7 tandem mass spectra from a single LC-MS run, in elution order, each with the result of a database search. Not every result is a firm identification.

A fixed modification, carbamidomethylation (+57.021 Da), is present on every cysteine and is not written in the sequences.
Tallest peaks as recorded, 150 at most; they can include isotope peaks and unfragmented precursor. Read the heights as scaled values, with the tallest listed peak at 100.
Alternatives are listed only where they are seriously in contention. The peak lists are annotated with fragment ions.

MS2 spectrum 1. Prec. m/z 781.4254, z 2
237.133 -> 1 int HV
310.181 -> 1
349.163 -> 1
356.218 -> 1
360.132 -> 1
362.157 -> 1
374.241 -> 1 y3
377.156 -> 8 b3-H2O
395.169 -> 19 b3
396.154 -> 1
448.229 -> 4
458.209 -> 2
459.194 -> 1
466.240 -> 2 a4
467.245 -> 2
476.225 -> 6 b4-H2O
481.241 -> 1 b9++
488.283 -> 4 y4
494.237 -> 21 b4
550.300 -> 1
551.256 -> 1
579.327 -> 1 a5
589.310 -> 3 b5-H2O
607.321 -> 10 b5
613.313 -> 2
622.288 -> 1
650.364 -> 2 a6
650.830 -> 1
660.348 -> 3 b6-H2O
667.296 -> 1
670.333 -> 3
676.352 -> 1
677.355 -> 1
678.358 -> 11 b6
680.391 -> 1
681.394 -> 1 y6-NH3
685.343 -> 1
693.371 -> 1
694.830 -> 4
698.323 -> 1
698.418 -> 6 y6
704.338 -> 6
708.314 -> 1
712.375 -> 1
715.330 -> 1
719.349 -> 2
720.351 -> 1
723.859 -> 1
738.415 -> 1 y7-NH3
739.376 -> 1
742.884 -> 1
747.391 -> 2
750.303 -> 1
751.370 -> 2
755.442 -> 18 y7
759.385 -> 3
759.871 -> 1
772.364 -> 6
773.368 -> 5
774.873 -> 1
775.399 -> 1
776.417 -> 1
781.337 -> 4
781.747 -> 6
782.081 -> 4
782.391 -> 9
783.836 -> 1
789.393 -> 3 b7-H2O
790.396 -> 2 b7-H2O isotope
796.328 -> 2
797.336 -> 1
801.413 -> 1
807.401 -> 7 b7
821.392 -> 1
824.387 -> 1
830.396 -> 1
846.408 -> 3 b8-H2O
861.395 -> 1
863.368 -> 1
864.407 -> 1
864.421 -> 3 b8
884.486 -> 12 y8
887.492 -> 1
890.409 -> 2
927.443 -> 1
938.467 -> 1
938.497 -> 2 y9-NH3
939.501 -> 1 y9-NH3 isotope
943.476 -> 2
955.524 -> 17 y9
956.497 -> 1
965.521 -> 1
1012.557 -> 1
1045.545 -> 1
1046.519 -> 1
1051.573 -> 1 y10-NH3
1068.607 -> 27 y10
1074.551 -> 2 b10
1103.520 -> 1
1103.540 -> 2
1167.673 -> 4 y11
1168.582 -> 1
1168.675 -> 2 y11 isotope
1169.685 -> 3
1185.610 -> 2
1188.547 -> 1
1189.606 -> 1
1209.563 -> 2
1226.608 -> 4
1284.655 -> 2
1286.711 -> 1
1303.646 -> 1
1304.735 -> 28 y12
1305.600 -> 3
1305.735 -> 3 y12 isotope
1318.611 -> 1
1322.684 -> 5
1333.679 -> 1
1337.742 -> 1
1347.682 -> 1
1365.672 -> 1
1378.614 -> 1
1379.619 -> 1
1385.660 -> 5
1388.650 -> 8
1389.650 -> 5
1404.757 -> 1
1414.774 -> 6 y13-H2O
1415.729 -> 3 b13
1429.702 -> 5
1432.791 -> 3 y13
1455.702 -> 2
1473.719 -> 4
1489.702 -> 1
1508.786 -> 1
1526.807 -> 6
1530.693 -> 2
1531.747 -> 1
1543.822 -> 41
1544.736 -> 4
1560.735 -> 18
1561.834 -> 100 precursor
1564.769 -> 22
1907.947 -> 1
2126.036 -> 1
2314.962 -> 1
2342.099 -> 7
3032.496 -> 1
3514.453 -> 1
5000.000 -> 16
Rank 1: EQHVLAEGPLNNLK
Estimated confidence: high, 99%
Alternatives: nothing close
Mods: none
Mass error: +6.6 ppm
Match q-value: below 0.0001

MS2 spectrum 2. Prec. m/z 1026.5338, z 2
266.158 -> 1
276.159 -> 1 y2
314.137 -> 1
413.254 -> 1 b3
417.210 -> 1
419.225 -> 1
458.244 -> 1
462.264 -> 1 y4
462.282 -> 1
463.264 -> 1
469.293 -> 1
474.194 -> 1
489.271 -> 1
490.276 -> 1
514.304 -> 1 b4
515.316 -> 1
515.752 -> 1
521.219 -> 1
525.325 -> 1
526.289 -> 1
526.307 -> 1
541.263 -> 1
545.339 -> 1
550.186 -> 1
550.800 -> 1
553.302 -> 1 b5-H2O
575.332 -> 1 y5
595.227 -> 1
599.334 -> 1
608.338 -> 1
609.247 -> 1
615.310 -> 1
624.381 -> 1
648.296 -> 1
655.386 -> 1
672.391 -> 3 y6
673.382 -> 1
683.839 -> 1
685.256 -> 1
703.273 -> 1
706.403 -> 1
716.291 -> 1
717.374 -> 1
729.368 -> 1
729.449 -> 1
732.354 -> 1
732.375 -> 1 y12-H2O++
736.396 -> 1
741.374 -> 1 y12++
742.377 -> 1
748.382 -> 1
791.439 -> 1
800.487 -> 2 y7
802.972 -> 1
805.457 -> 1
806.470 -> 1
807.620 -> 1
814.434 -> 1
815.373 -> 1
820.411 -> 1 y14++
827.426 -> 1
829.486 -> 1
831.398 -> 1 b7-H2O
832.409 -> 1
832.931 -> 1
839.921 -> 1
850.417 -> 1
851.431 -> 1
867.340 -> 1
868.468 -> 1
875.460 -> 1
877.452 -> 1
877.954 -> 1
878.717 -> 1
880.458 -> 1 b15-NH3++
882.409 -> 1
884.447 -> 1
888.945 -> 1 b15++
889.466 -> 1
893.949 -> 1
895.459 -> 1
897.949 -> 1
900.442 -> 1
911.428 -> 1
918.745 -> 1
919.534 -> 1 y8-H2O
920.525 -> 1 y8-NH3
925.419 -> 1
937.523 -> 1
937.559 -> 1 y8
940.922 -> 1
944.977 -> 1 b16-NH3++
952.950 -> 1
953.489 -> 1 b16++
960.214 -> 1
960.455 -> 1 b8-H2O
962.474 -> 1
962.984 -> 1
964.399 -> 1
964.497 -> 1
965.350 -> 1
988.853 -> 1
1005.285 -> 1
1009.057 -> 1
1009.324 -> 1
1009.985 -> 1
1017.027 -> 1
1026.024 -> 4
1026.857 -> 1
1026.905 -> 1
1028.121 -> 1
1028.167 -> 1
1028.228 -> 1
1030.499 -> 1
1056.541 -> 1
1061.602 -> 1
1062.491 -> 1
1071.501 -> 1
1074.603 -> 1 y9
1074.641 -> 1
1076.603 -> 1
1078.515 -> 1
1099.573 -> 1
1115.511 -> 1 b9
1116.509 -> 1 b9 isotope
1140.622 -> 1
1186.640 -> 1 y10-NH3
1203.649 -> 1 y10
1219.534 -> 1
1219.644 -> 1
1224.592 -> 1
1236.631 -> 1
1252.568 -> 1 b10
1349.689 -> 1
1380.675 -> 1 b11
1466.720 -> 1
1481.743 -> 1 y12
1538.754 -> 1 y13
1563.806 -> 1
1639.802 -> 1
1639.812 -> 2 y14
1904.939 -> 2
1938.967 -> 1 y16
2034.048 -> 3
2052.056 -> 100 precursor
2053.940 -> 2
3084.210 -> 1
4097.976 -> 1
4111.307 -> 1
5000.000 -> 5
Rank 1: LWLTGYDEHHKPLSVEK
Estimated confidence: fairly high, 90%
Alternatives: nothing close
Mods: none
Mass error: +2.6 ppm
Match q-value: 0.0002

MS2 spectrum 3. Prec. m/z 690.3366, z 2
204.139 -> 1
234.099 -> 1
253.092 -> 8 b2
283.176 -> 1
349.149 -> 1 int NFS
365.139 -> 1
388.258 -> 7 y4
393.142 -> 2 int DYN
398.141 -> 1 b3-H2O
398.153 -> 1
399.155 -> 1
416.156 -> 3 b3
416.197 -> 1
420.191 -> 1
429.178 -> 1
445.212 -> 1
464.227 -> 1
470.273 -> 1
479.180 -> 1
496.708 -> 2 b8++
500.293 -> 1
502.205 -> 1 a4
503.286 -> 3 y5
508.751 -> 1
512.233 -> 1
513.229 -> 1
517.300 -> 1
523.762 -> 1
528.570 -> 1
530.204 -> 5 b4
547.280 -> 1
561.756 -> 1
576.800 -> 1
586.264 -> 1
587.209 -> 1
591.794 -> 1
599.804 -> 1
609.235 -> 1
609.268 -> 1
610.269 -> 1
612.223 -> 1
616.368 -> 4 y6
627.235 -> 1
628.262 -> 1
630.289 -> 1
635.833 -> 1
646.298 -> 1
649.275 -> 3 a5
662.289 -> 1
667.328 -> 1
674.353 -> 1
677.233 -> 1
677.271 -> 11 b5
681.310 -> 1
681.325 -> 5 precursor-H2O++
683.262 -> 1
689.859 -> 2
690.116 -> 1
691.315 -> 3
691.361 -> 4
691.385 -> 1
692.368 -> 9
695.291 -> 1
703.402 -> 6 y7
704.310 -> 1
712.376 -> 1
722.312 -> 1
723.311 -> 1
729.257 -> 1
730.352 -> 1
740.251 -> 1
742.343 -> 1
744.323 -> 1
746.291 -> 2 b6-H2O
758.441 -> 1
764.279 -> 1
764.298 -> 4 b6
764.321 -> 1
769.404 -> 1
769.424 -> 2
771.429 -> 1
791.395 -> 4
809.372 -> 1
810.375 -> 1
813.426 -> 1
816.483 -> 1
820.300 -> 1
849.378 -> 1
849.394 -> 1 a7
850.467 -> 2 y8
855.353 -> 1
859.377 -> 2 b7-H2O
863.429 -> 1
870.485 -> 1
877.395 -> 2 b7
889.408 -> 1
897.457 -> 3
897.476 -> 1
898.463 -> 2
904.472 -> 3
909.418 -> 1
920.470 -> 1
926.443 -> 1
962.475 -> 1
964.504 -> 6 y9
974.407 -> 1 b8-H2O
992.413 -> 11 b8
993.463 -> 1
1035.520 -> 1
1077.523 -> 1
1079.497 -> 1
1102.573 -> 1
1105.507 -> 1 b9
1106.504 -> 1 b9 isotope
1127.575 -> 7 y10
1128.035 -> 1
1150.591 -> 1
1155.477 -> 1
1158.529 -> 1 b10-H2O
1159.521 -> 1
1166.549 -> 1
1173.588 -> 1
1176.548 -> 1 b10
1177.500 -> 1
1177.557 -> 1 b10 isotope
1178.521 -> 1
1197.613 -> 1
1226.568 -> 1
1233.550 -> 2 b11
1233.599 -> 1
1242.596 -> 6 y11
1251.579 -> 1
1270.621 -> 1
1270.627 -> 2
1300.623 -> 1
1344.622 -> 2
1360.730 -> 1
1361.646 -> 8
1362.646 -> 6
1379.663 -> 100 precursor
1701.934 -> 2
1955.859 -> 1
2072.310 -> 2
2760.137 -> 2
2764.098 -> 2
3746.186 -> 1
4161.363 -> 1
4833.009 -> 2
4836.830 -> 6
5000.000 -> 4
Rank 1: HDYNFSIDLAGK
Estimated confidence: high, 99%
Alternatives: nothing close
Mods: none
Mass error: +5.0 ppm
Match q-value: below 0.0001

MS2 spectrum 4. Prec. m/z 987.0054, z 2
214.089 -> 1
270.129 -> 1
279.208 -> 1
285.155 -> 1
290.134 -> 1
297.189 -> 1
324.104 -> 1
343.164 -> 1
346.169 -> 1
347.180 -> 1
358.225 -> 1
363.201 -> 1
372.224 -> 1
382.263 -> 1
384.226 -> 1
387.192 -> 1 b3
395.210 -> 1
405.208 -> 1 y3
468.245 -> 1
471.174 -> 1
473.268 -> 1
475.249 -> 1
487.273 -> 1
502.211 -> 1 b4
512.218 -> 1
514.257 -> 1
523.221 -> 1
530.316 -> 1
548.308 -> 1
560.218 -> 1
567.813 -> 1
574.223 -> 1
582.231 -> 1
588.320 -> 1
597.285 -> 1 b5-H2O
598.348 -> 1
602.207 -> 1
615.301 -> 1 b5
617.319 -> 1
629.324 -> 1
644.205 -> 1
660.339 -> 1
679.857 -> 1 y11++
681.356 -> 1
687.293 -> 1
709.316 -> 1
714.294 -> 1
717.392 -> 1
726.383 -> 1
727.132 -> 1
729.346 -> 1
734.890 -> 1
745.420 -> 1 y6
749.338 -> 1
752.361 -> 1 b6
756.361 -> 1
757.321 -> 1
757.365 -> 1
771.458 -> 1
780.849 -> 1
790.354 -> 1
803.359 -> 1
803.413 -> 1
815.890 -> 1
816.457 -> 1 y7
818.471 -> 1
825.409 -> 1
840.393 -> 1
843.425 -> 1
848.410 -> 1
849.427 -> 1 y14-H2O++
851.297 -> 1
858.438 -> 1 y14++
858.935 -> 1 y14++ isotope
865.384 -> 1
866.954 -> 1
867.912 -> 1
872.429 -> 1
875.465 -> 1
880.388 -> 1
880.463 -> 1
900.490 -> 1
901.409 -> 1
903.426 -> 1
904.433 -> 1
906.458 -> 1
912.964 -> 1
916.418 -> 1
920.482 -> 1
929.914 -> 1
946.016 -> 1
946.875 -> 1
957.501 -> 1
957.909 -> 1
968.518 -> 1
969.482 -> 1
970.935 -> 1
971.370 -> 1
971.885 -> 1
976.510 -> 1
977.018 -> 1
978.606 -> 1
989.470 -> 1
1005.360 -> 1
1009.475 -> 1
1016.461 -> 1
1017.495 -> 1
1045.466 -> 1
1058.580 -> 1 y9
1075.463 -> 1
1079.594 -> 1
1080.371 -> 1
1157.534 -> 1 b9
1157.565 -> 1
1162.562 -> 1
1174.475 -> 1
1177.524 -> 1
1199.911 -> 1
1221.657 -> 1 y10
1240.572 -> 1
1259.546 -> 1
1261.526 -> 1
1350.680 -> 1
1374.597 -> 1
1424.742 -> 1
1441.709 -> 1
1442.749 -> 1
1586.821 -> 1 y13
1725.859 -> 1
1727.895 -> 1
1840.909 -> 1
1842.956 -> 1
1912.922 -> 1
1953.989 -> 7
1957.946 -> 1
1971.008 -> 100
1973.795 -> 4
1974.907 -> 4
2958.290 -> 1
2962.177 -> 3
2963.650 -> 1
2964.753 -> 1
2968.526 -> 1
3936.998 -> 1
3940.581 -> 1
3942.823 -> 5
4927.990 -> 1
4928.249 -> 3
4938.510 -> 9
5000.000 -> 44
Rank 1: EKEDLHYELANIITER
Estimated confidence: low, 60%
Alternatives: anything else, low, 40%

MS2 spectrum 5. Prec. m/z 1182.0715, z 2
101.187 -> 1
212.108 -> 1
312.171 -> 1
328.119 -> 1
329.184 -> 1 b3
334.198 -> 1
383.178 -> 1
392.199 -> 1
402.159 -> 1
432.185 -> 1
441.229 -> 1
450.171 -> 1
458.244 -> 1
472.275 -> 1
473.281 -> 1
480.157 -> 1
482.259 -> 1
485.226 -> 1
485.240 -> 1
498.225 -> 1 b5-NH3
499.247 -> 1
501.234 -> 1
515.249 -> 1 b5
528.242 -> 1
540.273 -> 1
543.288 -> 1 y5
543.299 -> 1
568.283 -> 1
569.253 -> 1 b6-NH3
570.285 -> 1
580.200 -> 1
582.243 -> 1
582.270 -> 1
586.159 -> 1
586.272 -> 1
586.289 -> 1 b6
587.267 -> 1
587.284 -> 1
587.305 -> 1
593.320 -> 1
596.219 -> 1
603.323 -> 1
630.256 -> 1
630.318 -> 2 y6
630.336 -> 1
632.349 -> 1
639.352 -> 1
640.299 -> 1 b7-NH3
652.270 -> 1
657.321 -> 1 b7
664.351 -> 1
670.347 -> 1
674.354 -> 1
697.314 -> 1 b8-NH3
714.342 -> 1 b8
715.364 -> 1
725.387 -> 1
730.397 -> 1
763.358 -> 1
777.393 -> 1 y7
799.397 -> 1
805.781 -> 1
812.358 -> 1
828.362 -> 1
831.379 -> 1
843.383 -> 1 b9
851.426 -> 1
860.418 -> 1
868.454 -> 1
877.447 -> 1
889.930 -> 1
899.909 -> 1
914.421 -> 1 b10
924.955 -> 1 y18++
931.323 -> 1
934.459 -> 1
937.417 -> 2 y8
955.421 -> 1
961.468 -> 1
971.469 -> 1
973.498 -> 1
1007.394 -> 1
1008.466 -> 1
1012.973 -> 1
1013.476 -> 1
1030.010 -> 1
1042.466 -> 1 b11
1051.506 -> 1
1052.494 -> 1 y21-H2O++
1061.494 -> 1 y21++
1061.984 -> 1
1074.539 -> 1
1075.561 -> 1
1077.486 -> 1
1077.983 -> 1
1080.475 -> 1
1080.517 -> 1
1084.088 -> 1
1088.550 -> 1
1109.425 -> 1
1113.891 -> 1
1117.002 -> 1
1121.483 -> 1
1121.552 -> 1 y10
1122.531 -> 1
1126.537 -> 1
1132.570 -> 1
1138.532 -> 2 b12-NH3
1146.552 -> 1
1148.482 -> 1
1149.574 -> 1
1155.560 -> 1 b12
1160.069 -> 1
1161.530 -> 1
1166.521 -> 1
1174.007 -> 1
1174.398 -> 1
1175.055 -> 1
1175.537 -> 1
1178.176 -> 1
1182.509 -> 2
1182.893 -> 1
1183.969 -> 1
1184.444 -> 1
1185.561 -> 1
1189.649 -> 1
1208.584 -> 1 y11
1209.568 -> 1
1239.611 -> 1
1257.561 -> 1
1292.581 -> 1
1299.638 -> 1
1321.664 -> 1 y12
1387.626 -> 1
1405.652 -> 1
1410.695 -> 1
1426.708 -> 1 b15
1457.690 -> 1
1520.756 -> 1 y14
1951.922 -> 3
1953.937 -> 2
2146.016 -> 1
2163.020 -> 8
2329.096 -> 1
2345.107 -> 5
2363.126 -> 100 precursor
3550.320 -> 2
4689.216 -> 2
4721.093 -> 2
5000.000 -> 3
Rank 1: QISDAAAGEAQISAICFSPNGQK
Estimated confidence: fairly high, 90%
Alternatives: nothing close
Mods: only the fixed ones
Mass error: +2.6 ppm
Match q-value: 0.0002

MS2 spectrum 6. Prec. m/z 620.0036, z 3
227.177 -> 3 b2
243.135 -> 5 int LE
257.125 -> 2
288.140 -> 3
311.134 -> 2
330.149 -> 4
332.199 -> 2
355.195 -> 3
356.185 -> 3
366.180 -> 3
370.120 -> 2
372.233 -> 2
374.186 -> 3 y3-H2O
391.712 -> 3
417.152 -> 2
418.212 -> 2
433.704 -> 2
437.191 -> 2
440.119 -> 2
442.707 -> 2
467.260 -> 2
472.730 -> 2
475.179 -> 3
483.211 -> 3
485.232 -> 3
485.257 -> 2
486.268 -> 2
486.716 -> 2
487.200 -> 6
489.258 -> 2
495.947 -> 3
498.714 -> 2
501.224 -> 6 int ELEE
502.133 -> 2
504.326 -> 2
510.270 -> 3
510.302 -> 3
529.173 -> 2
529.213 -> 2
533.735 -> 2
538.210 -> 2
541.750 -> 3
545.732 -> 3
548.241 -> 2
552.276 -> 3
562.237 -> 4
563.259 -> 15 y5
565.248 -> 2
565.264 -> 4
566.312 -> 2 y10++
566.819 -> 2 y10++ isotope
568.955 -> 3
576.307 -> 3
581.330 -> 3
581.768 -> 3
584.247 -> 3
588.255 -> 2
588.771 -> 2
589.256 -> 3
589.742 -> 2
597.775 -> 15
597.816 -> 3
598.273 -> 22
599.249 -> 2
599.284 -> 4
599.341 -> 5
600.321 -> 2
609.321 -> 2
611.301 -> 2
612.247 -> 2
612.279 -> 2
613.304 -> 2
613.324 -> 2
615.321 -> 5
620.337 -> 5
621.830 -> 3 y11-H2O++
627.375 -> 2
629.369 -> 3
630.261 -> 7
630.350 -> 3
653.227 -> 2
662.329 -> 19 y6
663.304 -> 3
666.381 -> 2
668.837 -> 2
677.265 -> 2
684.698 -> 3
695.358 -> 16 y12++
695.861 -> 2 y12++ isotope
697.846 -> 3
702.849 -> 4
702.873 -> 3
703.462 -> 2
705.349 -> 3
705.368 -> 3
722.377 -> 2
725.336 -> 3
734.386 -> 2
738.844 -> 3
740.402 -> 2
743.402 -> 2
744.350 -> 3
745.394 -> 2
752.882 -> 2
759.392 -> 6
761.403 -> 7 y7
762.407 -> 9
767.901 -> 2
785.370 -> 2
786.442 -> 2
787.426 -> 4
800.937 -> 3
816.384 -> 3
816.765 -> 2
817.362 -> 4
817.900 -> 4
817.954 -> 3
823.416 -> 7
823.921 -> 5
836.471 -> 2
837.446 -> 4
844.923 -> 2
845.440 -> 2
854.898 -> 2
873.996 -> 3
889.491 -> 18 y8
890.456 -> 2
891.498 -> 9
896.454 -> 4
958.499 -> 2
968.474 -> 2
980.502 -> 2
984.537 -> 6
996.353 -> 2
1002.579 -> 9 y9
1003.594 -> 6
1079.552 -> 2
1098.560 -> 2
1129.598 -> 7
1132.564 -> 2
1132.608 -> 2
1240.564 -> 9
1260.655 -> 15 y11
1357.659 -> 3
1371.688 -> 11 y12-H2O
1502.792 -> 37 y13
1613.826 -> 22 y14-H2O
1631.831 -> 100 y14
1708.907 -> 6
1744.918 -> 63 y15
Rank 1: ILELEEELKVVGNNMK
Estimated confidence: high, 99%
Alternatives: nothing close
Mods: none
Mass error: -1.5 ppm
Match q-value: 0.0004

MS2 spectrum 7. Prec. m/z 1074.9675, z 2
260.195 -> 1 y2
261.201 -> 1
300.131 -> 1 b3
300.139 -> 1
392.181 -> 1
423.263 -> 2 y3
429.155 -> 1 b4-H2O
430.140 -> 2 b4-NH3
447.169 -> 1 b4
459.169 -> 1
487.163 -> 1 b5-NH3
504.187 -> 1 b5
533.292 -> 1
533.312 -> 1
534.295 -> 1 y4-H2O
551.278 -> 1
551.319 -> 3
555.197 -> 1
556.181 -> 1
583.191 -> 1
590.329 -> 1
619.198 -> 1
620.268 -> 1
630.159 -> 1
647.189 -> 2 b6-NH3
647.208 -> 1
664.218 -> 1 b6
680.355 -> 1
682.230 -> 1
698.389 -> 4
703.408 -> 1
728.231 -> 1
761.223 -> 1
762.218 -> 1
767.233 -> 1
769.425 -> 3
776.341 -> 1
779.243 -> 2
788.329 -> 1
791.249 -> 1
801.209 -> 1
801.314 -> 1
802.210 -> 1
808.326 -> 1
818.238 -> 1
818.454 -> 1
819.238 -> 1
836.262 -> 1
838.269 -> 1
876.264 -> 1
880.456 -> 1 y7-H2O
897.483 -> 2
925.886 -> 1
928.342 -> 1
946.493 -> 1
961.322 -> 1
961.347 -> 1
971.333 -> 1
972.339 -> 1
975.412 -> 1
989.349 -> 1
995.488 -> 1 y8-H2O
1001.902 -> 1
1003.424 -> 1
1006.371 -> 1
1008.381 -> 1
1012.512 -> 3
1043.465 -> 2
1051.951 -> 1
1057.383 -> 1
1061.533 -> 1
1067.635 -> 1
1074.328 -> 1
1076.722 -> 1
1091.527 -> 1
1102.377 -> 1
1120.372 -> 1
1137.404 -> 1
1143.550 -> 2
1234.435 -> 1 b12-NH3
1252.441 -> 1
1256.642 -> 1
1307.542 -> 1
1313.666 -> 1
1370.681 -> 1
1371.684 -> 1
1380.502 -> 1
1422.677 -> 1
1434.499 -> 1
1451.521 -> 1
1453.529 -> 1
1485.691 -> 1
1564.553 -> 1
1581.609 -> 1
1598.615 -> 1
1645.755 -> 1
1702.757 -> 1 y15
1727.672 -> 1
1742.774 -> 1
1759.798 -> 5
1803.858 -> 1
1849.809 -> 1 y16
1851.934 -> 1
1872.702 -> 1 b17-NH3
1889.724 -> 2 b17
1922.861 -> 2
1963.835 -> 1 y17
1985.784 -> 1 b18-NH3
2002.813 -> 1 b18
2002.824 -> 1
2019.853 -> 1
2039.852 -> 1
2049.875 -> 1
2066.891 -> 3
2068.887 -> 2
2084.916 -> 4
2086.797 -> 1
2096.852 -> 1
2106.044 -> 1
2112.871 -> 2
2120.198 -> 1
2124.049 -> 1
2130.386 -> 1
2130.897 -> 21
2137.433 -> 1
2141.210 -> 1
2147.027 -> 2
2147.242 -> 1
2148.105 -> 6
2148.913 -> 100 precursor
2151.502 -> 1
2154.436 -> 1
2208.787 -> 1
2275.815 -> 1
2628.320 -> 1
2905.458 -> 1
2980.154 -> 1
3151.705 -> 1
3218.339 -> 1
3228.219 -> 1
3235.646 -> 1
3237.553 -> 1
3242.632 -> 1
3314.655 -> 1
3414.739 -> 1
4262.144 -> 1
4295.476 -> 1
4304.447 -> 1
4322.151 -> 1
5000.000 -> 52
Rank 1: QGNM(ox)GCNGGLMDQAFEYIK
Estimated confidence: fairly high, 90%
Alternatives: nothing close
Mods: oxidation on M4
Mass error: +6.0 ppm
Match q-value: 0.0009

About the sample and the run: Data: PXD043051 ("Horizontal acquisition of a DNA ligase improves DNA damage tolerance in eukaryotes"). Organism of origin: Adineta vaga. Experimental condition: material: whole animal soluble protein extract. Digest: trypsin. Spectrometer: timsTOF Pro.